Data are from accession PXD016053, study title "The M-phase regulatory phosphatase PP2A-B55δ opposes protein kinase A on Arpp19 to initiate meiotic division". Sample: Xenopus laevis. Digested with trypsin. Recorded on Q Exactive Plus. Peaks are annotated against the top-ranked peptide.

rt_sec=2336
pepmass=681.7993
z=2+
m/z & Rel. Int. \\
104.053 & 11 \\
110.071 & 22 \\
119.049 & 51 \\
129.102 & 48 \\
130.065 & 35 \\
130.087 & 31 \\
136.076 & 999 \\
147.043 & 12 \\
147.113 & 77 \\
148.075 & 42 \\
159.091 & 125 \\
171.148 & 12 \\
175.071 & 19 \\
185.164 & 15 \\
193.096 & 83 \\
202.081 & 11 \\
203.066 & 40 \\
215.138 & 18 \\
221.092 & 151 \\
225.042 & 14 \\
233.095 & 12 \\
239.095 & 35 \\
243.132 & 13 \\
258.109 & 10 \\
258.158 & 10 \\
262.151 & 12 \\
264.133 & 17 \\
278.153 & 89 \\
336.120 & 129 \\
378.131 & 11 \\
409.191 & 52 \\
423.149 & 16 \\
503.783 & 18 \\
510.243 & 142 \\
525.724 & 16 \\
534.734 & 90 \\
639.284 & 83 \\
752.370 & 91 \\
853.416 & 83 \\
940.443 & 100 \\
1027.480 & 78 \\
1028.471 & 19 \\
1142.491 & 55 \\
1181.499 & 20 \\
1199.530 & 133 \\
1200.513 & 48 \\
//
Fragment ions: y1+ 147.113 | y2+ 278.153 | y3+ 409.191 | y4+ 510.243 | y5+ 639.284 | y6+ 752.370 | y7+ 853.416 | y8+ 940.443 | y9+ 1027.480 | y11+ 1199.530 | b2+ 221.092 | b3+ 336.120 | b4+ 423.149 | y1-H2O+ 129.102 | y1-NH3+ 130.087 | a2+ 193.096 | internal SS 175.071 | internal DS 203.066 | internal TL 215.138 | internal TM 233.095 | internal LE 243.132 | immonium M 104.053 | immonium Y 136.076
Match: YGDSSTLETMMK
ID confidence: high
Mods: none
Formula: C56H91N13O22S2
Calculated mass: 1361.5843 Da
Precursor mass error: -0.2 ppm
Explained intensity: 78%
Organism: Xenopus laevis
Measured neutral mass: 1361.584 Da